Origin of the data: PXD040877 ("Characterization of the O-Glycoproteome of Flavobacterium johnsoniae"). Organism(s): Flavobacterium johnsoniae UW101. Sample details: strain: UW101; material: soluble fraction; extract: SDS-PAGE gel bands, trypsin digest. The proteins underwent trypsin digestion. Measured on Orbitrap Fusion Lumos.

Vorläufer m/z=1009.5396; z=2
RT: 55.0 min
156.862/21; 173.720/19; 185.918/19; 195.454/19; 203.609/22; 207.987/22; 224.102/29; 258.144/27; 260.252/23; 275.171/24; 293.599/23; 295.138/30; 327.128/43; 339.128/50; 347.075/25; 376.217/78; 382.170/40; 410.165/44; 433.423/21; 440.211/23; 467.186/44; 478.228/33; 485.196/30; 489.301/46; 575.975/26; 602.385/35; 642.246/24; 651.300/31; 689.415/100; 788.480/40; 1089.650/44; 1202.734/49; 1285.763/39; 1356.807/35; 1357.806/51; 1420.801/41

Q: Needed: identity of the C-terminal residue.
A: It is lysine (K).

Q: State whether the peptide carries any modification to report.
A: Yes, it is modified: oxidation on M9.

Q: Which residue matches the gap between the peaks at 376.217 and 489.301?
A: Spacing 113.084 -> leucine or isoleucine (L/I), residue mass 113.084.

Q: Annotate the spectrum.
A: 275.171 y2 +QK; 376.217 y3 +T; 489.301 y4 +L; 602.385 y5 +L; 689.415 y6 +S; 788.480 y7 +V; 1089.650 y10 +TSL; 1202.734 y11 +L; 1420.801 y13 +AM(ox); 485.196 b6; 258.144 y2-NH3; 1285.763 y12-CH4SO; 1356.807 y13-CH4SO; 339.128 b4-H2O; 410.165 b5-H2O; 467.186 b6-H2O; 651.300 b8-H2O; 1357.806 y13-CH4SO M+1

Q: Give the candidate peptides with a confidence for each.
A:
#1 DGPSAGIAM(ox)LTSLVSLLTQK (prob. 0.99)

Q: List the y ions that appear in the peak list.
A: y2, y3, y4, y5, y6, y7, y10, y11 and y13.

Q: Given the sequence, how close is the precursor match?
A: Error -5.9 ppm vs. calculated m/z 1009.5455.

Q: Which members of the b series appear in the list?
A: b6.